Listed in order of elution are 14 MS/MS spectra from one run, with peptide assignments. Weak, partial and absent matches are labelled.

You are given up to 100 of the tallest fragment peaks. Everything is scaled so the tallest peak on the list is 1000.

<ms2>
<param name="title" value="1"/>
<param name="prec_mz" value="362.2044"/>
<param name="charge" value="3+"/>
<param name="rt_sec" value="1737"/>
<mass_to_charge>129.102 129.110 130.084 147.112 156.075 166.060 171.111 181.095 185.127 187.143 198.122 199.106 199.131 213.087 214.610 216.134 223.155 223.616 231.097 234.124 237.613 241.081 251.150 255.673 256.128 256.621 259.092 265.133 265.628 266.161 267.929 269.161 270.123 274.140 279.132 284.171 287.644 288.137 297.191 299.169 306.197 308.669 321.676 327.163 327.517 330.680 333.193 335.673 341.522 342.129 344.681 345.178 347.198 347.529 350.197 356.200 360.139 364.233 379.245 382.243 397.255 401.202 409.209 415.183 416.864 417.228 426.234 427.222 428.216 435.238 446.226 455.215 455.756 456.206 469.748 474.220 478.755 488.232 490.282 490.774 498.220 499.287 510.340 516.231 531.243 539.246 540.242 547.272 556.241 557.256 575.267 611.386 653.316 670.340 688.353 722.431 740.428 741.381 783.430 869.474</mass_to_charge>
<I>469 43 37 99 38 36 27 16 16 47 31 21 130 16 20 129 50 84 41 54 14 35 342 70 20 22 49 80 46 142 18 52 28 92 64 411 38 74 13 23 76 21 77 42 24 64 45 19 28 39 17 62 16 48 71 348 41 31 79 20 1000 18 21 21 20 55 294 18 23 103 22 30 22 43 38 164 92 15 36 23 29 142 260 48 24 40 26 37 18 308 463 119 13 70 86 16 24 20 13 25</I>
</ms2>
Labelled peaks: y3 397.26, y1-H2O 129.10, b5 575.27, y2 284.17, p-H2O^3+ 356.20, internal-LH 251.15, b5-H2O 557.26, y7-H2O^2+ 426.23, y4 510.34, b4 474.22, y2-H2O 266.16, y8^2+ 499.29, y3^2+ 199.13, b2 216.13, y5 611.39, y7^2+ 435.24, y1 147.11, b6 688.35, y3-H2O 379.25, y5^2+ 306.20, b5^2+ 288.14, b6-H2O 670.34, y4^2+ 255.67, b5-H2O^2+ 279.13, b3 345.18, internal-LH-CO 223.16, internal-EE 259.09, y8^3+ 333.19, b4-H2O 456.21, b3-H2O 327.16, internal-EET 360.14, internal-ET 231.10, internal-EET-H2O 342.13, b8^2+ 469.75, y1-NH3 130.08, a5 547.27, y8-H2O^2+ 490.28, internal-EE-H2O 241.08, internal-ILH 364.23, b2-H2O 198.12, y7 869.47, y6 740.43, y8-NH3^2+ 490.77, a4 446.23, b2-NH3 199.11, b6-H2O^2+ 335.67, b6^2+ 344.68, internal-ET-H2O 213.09, internal-KEET 488.23, b4^2+ 237.61, b7-H2O 783.43, y5-H2O^2+ 297.19
Candidates: {"SKEETILHK": "99%"}
Error: -1.0 ppm | Explained intensity: 79% | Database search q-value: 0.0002 | From protein: Pre-mRNA-processing factor 17 (prp17, O43071) | Measured neutral mass: 1083.591 Da

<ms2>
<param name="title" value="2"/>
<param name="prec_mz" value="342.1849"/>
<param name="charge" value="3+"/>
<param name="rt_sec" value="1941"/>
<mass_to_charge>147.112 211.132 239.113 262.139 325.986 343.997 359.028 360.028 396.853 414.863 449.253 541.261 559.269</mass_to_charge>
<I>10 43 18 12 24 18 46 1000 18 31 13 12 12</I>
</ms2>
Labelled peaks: b2 239.11, b4 449.25, y2 262.14, y5-NH3 559.27, y1 147.11
Candidates: {"THPLSNLDK": "90%"}
Error: -2.0 ppm | Explained intensity: 5% | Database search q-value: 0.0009 | From protein: Pre-mRNA-splicing factor sap61 (sap61, O59706) | Measured neutral mass: 1023.533 Da

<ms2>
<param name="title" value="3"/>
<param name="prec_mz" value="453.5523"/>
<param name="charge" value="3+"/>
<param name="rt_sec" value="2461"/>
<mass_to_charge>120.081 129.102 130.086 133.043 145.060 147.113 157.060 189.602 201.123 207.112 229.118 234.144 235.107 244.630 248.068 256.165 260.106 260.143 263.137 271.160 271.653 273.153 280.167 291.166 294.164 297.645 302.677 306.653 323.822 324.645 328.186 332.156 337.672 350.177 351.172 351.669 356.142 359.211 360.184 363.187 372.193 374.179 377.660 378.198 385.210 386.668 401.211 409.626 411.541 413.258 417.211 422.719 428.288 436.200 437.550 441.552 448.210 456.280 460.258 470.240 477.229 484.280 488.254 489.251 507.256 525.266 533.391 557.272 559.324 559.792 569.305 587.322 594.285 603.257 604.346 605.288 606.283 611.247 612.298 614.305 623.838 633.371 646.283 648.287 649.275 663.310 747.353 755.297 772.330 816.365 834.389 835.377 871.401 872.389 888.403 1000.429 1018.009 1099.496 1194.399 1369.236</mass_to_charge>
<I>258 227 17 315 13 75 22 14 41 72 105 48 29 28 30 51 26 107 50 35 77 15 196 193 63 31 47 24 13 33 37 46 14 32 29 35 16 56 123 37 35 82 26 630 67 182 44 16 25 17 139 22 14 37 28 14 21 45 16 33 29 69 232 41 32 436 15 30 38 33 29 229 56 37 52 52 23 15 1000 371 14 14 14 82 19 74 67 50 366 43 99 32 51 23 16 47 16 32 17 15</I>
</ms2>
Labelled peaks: y6 612.30, y4 378.20, y5 525.27, y11^2+ 614.31, y7 772.33, imm. C(cam) 133.04, imm. F 120.08, b4 488.25, b5 587.32, y1-H2O 129.10, y3 291.17, y7^2+ 386.67, y4-H2O 360.18, b2 260.14, internal-VE 229.12, b7 834.39, b6^2+ 374.18, y1 147.11, internal-SF-CO 207.11, b6 747.35, b5^2+ 294.16, y6-H2O 594.29, b3 359.21, y8 871.40, y7-NH3 755.30, y5^2+ 263.14, y2 234.14, internal-KVEV 456.28, internal-VE-CO 201.12, a5 559.32, internal-VEV 328.19, y8^2+ 436.20, b4-H2O 470.24, y5-H2O 507.26, y6-H2O^2+ 297.65, internal-C(+57.02)S 248.07, b5-H2O 569.31, internal-SF 235.11, b4^2+ 244.63, internal-VC(+57.02) 260.11, y7-H2O^2+ 377.66, y6^2+ 306.65, y1-NH3 130.09, a4 460.26, y3-H2O 273.15, y4^2+ 189.60, internal-SG 145.06
Candidates: {"MKVEVC(+57.02)SFSGSK": "99%"}
Error: -1.4 ppm | Explained intensity: 76% | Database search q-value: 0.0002 | Measured neutral mass: 1357.635 Da

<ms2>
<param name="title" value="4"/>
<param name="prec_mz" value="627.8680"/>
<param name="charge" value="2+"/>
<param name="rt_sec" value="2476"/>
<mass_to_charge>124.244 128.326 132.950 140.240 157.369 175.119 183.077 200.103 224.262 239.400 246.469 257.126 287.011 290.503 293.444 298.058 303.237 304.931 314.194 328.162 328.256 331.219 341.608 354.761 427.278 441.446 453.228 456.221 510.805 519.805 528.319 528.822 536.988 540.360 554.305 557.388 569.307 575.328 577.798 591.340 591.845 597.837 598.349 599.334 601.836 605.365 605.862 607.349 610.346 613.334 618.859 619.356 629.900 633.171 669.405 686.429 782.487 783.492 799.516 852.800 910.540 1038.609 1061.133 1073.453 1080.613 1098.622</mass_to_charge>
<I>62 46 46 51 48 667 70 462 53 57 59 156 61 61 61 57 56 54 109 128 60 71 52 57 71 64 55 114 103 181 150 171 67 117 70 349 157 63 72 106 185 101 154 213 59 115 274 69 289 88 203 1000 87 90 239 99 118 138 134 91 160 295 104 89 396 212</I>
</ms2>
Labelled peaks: p-NH3^2+ 619.36, y1 175.12, b2 200.10, b9 1080.61, y4 557.39, y8-NH3 1038.61, y5-NH3 669.41, p-H2O^2+ 618.86, y8-NH3^2+ 519.81, y8^2+ isotope 528.82, y7-NH3 910.54, b5 569.31, internal-QQ 257.13, y8^2+ 528.32, y6 799.52, b3 328.16, y6-NH3 782.49, y4-NH3 540.36, b4 456.22, y2-NH3 314.19, y5 686.43, y3-NH3 427.28, y2 331.22, b2-NH3 183.08
Candidates: {"AQQQLEILRR": "99%"}
Error: +0.8 ppm | Explained intensity: 59% | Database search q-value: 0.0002 | From protein: Pre-mRNA-splicing factor ATP-dependent RNA helicase-like protein cdc28 (cdc28, Q10752) | Measured neutral mass: 1253.721 Da

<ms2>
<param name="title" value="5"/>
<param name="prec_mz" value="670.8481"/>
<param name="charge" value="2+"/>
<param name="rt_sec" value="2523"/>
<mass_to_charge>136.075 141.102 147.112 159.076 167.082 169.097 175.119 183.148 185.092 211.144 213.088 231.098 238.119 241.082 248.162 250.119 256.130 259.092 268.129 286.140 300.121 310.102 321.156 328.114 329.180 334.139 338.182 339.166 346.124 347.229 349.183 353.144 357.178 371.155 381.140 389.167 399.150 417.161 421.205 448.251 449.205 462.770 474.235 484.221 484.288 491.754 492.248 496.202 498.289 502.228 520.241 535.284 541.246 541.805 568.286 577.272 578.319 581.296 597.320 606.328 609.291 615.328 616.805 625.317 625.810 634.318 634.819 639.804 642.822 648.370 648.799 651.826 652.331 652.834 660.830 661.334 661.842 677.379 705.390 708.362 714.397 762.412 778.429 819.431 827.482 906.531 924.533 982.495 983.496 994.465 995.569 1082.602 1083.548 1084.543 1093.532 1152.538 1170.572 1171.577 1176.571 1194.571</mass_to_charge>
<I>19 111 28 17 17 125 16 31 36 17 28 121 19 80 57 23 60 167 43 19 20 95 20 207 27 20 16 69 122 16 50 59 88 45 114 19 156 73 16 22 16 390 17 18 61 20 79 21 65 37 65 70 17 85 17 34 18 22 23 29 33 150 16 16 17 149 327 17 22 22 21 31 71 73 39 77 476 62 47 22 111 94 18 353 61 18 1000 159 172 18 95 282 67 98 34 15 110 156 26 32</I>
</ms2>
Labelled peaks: y8 924.53, p-H2O^2+ 661.84, y8^2+ 462.77, y10 1082.60, b3-H2O 328.11, b2 259.09, b4-H2O 399.15, y5 615.33, b3 346.12, a2 231.10, y6 714.40, y9 995.57, y10^2+ 541.81, b2-H2O 241.08, b4 417.16, y9^2+ 498.29, internal-PLVMHV 677.38, y7 827.48, y4 484.29, y2 248.16, b10 1093.53, b6-H2O 609.29, b11 1194.57, internal-PL-CO 183.15, y11^2+ 606.33, y1 147.11, b11-H2O 1176.57, y5-H2O 597.32, b7-H2O 708.36, b5-H2O 496.20, a4 389.17, y8-H2O 906.53, b9 994.47, internal-SA 159.08, internal-PL 211.14, internal-HVT 338.18, y3 347.23
Candidates: {"EESAPLVMHVTK": "99%"}
Error: +0.8 ppm | Explained intensity: 53% | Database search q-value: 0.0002 | From protein: Pre-mRNA-splicing factor cwf10 (cwf10, O94316) | Measured neutral mass: 1339.682 Da
Another precursor seems to contribute: APSTYGGGLSVSSR/2 at m/z 669.84, with b2 169.10, y1 175.12, b3 256.13, y3 349.18, b4 357.18, y4 448.25, b5 520.24, y5 535.28, y6 648.37, y7 705.39, y8 762.41, y9 819.43, y10 982.50, y11 1083.55, y12 1170.57

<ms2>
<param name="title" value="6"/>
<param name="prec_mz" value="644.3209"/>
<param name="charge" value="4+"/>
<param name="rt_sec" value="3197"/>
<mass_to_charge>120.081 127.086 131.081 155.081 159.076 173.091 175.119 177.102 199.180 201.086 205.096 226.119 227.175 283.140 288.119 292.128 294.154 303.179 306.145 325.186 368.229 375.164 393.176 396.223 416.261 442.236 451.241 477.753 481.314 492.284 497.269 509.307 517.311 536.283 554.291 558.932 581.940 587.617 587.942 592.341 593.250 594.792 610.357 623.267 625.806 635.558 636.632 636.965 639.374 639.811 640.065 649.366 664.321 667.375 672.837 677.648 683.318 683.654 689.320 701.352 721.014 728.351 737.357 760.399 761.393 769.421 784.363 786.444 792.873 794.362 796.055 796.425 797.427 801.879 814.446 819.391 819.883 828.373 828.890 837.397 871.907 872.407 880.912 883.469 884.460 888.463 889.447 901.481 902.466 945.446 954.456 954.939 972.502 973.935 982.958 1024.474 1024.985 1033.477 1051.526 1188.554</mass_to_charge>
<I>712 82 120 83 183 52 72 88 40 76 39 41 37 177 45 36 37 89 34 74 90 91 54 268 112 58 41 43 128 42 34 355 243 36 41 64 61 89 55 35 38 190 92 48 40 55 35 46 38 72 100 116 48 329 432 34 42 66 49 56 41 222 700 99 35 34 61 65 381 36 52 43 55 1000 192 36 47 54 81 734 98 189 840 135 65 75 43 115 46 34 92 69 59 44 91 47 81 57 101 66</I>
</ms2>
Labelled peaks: y13^2+ 801.88, y15^2+ 880.91, y14^2+ 837.40, imm. F 120.08, y12^2+ 737.36, y11^2+ 672.84, y13-H2O^2+ 792.87, b5 509.31, b7 667.38, b4 396.22, y4 517.31, y12-H2O^2+ 728.35, b8 814.45, y9^2+ 594.79, y15-NH3^2+ 872.41, internal-TG 159.08, b3 283.14, b9-H2O 883.47, a5 481.31, internal-TG-CO 131.08, b7-H2O 649.37, b9 901.48, y3 416.26, y8 1051.53, p-NH3^4+ 640.07, y6 760.40, y15-H2O^2+ 871.91, b6 610.36, y16^2+ 954.46, y17^2+ 982.96, a4 368.23, y2 303.18, y15^3+ 587.62, internal-GF-CO 177.10, b2 155.08, a2 127.09, y14-NH3^2+ 828.89, internal-AE 201.09, y7 888.46, y1 175.12, p-H2O^4+ 639.81, b9-NH3 884.46, b10 972.50, y18^2+ 1033.48, b8-NH3 797.43, internal-TGFS 393.18, internal-AE-CO 173.09, y18^3+ 689.32, y11-NH3^2+ 664.32, y18-H2O^2+ 1024.47, y16^3+ isotope 636.97, internal-SAE 288.12, b8-H2O 796.43, b5-NH3 492.28, internal-PQ 226.12, internal-LI-CO 199.18, internal-GF 205.10, internal-LI 227.18, internal-GVH 294.15, internal-YQ 292.13, y16^3+ 636.63, b6-H2O 592.34, internal-TGF 306.15, y16-H2O^2+ 945.45
Candidates: {"GPQLITGFSAEEGVHYQNETIQR": "95%"}
Error: +1.3 ppm | Explained intensity: 85% | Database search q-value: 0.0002 | From protein: Pre-mRNA-splicing factor cwf28 (cwf28, O43031) | Measured neutral mass: 2573.254 Da

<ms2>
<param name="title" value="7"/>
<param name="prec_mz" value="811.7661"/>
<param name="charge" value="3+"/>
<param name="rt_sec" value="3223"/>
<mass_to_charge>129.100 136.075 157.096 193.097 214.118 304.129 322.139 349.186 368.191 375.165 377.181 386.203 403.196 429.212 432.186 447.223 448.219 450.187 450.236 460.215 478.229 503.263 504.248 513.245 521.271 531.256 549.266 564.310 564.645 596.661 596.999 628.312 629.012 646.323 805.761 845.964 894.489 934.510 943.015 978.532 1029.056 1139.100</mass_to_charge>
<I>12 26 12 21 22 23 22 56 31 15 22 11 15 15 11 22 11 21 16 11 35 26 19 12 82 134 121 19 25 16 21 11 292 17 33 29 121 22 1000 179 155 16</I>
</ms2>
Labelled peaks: y18^2+ 943.02, b5-H2O 531.26, b5 549.27, y17^2+ 894.49, a5 521.27, p-H2O^3+ 805.76, imm. Y 136.08, y18-NH3^2+ 934.51, b6 646.32, internal-PYN 375.17, b4 448.22, b6-H2O 628.31, internal-GPYN 432.19
Candidates: {"MSTKTPINSPKLSSAGPYNQAIK": "60%"}
Measured neutral mass: 2432.276 Da

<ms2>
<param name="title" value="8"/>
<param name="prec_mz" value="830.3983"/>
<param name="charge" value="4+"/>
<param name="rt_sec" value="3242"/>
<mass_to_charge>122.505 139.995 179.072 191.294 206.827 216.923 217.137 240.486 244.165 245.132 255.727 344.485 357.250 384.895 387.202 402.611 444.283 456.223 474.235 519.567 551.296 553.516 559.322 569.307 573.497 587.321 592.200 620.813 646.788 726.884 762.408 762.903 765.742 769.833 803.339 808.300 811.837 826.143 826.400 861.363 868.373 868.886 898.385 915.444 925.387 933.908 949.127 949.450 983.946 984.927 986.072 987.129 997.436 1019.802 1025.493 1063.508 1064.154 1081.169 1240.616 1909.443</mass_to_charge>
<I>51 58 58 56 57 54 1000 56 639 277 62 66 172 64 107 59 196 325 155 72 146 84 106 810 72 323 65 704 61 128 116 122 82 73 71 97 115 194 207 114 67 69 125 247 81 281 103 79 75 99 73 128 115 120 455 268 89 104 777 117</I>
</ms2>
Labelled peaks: a2 217.14, y11 1240.62, y11^2+ 620.81, y2 244.17, y27^3+ 1025.49, b16^2+ 933.91, b2 245.13, y8 915.44, p-NH3^4+ isotope 826.40, p-NH3^4+ 826.14, y15^3+ 551.30, y13^2+ 726.88, y26^3+ 987.13, b15^2+ 898.39, y14^2+ isotope 762.90, y14^2+ 762.41, y25^3+ 949.13, b16-NH3^2+ 925.39, b13^2+ 769.83
Candidates: {"MIDNTGEYIKDEEEQAVIPLDENGNEKPK": "90%"}
Error: +1.0 ppm | Explained intensity: 54% | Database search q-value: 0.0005 | From protein: Uncharacterized protein C736.07c (SPCC736.07c, O74953) | Measured neutral mass: 3317.564 Da

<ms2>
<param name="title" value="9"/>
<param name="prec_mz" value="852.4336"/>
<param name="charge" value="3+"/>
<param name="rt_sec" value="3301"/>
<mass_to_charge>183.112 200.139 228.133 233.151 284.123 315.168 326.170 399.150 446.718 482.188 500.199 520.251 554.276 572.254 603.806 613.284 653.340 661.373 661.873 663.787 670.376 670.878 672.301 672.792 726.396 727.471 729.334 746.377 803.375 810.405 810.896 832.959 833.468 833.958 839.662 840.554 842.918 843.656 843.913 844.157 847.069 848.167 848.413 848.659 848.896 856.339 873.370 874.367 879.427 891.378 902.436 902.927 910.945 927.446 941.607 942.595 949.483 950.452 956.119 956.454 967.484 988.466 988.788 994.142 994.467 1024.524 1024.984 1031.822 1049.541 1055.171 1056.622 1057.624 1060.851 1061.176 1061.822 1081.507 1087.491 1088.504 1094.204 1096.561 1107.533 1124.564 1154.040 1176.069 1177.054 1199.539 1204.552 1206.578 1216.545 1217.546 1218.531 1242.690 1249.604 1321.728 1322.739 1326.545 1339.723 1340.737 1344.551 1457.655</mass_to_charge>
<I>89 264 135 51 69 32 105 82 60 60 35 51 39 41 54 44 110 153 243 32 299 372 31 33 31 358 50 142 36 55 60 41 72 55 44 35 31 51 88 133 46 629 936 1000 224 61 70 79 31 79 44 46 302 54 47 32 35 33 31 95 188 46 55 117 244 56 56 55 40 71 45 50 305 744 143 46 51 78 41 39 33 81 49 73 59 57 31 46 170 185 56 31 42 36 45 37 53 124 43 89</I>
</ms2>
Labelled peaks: y13^2+ isotope 670.88, y7 727.47, y13^2+ 670.38, y13-H2O^2+ isotope 661.87, b13 isotope 1217.55, b13 1216.55, y13-H2O^2+ 661.37, b10 891.38, y16^2+ isotope 833.47, b10-H2O 873.37, b12 1087.49, y10 isotope 1057.62, y9 941.61, y10 1056.62, y13-H2O isotope 1322.74, y16^2+ 832.96, y13-H2O 1321.73, y8 840.55, y12 1242.69
Candidates: {"AGSTANSNSTPVEPGEDTIPTAIVVK": "90%"}
Error: +1.1 ppm | Explained intensity: 21% | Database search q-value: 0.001 | From protein: RNA-binding post-transcriptional regulator cip1 (cip1, O42923) | Measured neutral mass: 2554.279 Da

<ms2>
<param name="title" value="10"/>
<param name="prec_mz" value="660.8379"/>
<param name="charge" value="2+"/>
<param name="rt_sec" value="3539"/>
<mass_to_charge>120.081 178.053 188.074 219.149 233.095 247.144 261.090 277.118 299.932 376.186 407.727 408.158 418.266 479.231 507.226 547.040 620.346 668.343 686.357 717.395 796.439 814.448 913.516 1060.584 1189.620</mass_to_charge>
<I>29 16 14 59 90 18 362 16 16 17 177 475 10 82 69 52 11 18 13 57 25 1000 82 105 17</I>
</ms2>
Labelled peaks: y8 814.45, b3 408.16, b2 261.09, y8^2+ 407.73, y10 1060.58, a2 233.10, a4 479.23, y9 913.52, b4 507.23, internal-FV-CO 219.15, y7 717.40, imm. F 120.08, y8-H2O 796.44, internal-FV 247.14, internal-EFV 376.19, y11 1189.62, internal-EF 277.12, y6 620.35, y4 418.27
Candidates: {"MEFVPPAMGTLK": "99%"}
Error: -0.4 ppm | Explained intensity: 95% | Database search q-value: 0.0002 | From protein: Pre-mRNA-splicing factor brr2 (brr2, Q9UT24) | Measured neutral mass: 1319.661 Da

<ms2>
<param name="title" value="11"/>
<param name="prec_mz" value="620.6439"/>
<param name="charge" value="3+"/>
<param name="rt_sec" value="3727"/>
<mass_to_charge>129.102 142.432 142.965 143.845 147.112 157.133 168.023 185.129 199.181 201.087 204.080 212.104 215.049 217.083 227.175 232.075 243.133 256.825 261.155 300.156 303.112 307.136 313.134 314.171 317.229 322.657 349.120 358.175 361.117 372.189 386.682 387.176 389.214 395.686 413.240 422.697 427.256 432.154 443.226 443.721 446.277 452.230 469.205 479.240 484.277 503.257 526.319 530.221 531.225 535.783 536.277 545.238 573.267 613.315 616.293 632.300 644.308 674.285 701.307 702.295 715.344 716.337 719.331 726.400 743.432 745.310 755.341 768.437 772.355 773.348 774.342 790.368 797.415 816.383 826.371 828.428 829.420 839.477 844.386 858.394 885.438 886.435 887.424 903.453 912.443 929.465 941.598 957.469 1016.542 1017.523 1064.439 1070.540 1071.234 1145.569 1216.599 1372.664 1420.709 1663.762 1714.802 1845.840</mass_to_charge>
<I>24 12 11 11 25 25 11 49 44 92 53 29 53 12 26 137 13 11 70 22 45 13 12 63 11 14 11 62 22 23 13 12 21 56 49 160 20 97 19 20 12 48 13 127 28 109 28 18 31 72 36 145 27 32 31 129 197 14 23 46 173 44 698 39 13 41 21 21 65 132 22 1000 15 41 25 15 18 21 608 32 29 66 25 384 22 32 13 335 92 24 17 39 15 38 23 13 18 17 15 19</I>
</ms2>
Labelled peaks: y7 790.37, y6 719.33, b8 844.39, y8 903.45, b9 957.47, b6 644.31, b7 715.34, b5 545.24, b2 232.08, y7-NH3 773.35, y5 632.30, y4 503.26, b4 432.15, internal-AE 201.09, y9 1016.54, y2 261.16, y7-H2O 772.36, internal-AEI 314.17, y7^2+ 395.69, a2 204.08, internal-IA 185.13, internal-AEIV 413.24, y8^2+ 452.23, b3 303.11, internal-LI-CO 199.18, y10 1145.57, y8-H2O 885.44, internal-LI 227.18, b8-H2O 826.37, y1 147.11, internal-IA-CO 157.13, y1-H2O 129.10, y3-NH3 372.19, internal-C(+57.02)AE 361.12, internal-VAE 300.16, y3 389.21, internal-AELI 427.26, y8-NH3^2+ 443.72, y8-H2O^2+ 443.23, y7-H2O^2+ 386.68, internal-EI 243.13, internal-SE 217.08, y7-NH3^2+ 387.18
Candidates: {"AC(+57.02)AEIVAELIASENQNK": "99%"}
Error: +0.2 ppm | Explained intensity: 76% | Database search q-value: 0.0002 | From protein: Elongator complex protein 3 (elp3, O14023) | Measured neutral mass: 1858.910 Da

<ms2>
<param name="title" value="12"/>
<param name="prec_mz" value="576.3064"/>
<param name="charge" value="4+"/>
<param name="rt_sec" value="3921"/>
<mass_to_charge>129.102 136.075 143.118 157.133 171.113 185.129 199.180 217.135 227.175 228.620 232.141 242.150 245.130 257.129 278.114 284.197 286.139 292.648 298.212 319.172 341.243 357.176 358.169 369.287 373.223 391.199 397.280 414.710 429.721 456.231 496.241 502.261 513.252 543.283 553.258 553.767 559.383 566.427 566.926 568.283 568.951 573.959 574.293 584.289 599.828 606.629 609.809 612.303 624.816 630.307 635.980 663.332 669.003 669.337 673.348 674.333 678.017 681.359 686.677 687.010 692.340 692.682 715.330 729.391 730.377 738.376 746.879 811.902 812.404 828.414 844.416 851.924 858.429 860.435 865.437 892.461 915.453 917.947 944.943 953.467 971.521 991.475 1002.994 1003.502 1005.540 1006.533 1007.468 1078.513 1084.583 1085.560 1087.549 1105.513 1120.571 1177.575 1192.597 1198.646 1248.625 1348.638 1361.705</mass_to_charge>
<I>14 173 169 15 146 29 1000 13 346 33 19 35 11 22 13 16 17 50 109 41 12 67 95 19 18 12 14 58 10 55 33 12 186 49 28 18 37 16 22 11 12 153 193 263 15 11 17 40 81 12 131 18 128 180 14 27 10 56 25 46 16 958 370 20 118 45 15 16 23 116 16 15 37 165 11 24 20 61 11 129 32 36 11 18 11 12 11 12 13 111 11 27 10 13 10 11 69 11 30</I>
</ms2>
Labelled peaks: a2 199.18, y19^3+ 692.68, y7 715.33, b2 227.18, y6 584.29, y15^3+ isotope 574.29, y5 513.25, y18^3+ isotope 669.34, imm. Y 136.08, internal-AV-CO 143.12, y15^2+ 860.44, y15^3+ 573.96, internal-AV 171.11, y17^3+ 635.98, y17^2+ 953.47, y18^3+ 669.00, y20^3+ 730.38, y8 828.41, b3 298.21, y7^2+ 358.17, internal-EIN 357.18, y16^2+ 917.95, y8^2+ 414.71, y4 456.23, y6^2+ 292.65, y13^2+ 738.38, y3 319.17, y16^3+ 612.30, y9 991.48, internal-AVA 242.15, y4^2+ 228.62, y9^2+ 496.24, internal-IA 185.13, y10^2+ 553.26, y10 1105.51, y12^2+ 674.33, y14^2+ isotope 812.40, y5^2+ 257.13, b13-NH3^2+ 729.39, y2 232.14, a4 369.29, internal-PFK 373.22, y18^2+ isotope 1003.50, internal-VAD 286.14, y11^2+ 609.81, internal-IAV 284.20, y14^2+ 811.90, y15-NH3^2+ 851.92, internal-IA-CO 157.13, b4 397.28, internal-NY 278.11, internal-PF-CO 217.14, internal-INY 391.20, y17-NH3^2+ 944.94, y18^2+ 1002.99, internal-PF 245.13
Candidates: {"LIAVADPFKEINYLMAGHSGR": "99%"}
Error: +1.1 ppm | Explained intensity: 86% | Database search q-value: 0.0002 | From protein: Elongator complex protein 2 (elp2, O94533) | Measured neutral mass: 2301.196 Da

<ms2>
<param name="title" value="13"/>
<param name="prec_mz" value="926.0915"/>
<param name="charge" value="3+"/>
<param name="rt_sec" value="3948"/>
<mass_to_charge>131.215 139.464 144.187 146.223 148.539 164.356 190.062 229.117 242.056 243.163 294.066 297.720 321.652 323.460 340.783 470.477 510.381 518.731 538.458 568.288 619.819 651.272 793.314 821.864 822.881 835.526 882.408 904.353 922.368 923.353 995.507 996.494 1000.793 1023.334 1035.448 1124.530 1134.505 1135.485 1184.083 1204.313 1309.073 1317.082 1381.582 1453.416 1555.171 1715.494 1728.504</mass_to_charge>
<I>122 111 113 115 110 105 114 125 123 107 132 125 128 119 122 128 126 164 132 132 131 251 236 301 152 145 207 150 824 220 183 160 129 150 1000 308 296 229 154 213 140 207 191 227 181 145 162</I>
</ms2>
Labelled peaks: y8 1035.45, y7 922.37, b10 1124.53, y9 1134.51, y6 793.31, b8 882.41, b9 995.51, y7-H2O 904.35, b5 568.29, b2 229.12
Candidates: {"IDLPEGQEIELC(+57.02)NMVIEC(+57.02)NSQER": "90%"}
Error: +0.5 ppm | Explained intensity: 38% | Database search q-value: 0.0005 | From protein: Pre-mRNA-splicing factor cwf22 (cwf22, Q9P6R9) | Measured neutral mass: 2775.253 Da

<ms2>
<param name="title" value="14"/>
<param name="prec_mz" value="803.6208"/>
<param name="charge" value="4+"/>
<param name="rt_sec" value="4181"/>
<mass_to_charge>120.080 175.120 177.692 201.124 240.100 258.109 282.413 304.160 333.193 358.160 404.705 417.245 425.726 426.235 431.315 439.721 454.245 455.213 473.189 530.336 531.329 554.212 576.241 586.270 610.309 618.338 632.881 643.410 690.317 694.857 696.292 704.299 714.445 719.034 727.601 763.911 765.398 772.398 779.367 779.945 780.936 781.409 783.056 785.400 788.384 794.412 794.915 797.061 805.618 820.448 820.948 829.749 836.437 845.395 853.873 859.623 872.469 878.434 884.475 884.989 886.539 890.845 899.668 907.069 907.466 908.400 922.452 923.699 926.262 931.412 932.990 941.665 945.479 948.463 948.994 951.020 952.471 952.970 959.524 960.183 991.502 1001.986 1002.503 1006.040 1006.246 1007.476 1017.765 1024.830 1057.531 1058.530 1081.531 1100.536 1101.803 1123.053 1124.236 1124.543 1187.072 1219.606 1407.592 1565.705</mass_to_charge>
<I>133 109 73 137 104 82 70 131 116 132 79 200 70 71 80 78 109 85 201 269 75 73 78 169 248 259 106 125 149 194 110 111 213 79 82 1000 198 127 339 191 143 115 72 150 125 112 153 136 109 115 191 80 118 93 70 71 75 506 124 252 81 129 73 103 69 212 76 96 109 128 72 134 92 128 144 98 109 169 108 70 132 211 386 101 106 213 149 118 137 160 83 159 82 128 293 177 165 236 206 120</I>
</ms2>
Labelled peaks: y6 618.34, y11^2+ 610.31, y11 1219.61, b4 473.19, y7 765.40, b5 586.27, a2 201.12, imm. F 120.08, b16-H2O^2+ 931.41, y1 175.12
Candidates: {"DIDELPEPSNM(+15.99)KDYSEIPVEEFGAAMLR": "60%"}
Measured neutral mass: 3210.454 Da

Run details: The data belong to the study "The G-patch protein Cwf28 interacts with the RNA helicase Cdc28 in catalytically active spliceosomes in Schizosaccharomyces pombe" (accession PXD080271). Species sampled: Schizosaccharomyces pombe. Tandem affinity purification of Cwf28-TAP complexes; DTT reduction, iodoacetamide alkylation, overnight trypsin digestion, C18 microtip cleanup; nanoLC C18 60-min gradient on Orbitrap Elite, DDA Top15 HCD; technical duplicates; MaxQuant iBAQ. Experimental condition: strain: h- cwf28-TAP::KanMX4; genotype: Cwf28 C-terminally TAP-tagged; material: tandem affinity purification eluate from cells; treatment: bait: Cwf28-TAP; medium: YE + 5S, 32 °C; extract: tandem affinity purification, tryptic digest. Digestion: trypsin. Instrument used: LTQ Orbitrap Elite. Fragmentation used: HCD.